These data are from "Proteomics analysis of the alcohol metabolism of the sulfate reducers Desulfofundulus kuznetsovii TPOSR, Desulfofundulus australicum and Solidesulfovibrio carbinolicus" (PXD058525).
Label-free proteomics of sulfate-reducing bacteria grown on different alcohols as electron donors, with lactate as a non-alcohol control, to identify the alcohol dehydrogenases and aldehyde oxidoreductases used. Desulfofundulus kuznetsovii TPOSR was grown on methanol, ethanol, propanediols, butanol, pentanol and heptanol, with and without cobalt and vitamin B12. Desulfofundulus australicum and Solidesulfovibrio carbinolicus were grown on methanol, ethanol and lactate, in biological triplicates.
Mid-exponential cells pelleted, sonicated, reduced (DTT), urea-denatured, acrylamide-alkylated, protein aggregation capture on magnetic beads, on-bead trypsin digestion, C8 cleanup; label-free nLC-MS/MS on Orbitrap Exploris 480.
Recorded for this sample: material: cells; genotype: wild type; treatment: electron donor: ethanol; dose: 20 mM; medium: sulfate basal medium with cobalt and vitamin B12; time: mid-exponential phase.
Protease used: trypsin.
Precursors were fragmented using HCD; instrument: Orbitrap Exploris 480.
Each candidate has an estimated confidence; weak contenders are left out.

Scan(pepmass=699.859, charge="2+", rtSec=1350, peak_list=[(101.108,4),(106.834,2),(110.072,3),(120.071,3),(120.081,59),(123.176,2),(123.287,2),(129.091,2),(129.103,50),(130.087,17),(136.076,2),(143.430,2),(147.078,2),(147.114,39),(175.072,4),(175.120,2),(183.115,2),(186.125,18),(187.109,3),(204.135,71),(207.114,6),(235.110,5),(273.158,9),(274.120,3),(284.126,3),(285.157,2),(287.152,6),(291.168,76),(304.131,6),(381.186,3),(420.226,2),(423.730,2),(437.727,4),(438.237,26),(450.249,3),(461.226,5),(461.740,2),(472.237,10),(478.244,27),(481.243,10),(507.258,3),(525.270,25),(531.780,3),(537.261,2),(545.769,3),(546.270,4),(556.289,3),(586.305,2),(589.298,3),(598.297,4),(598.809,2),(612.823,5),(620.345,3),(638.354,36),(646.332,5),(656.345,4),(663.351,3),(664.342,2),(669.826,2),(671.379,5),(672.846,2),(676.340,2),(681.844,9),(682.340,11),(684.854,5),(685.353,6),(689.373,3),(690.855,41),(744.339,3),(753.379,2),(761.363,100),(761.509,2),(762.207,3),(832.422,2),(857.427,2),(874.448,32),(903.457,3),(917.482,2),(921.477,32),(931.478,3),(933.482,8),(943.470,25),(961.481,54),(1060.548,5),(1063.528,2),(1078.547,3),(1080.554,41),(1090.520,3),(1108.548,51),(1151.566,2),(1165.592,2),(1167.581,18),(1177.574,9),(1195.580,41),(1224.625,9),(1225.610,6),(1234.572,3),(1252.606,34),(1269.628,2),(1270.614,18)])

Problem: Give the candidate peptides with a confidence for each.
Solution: SSFRPADISFSGK (high)

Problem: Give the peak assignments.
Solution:
761.36: b7
291.17: y3
204.14: y2
120.08: imm F
961.48: b9
1108.55: b10
129.10: y1-H2O
690.86: precursor-H2O++
1195.58: b11
1080.55: a10
147.11: y1
638.35: y6
1252.61: b12
874.45: b8
921.48: y9
478.24: b4
438.24: y4
525.27: y5
943.47: b9-H2O
1167.58: a11
186.13: y2-H2O
130.09: y1-NH3
472.24: b9-H2O++
481.24: b9++
1177.57: b11-H2O
273.16: y3-H2O
933.48: a9
304.13: b3-H2O
207.11: internal SF-CO
1060.55: y10-NH3
235.11: internal SF
612.82: y11++
646.33: b6
175.07: b2
598.30: b11++
101.11: imm K
437.73: b8++
546.27: b10-NH3++
656.35: y12++
450.25: a4
903.46: y9-H2O
545.77: b10-H2O++
381.19: b7++
187.11: y2-NH3
507.26: y5-H2O
284.13: internal PAD
620.35: y6-H2O
744.34: b7-NH3
420.23: y4-H2O
753.38: y7
857.43: b8-NH3
147.08: a2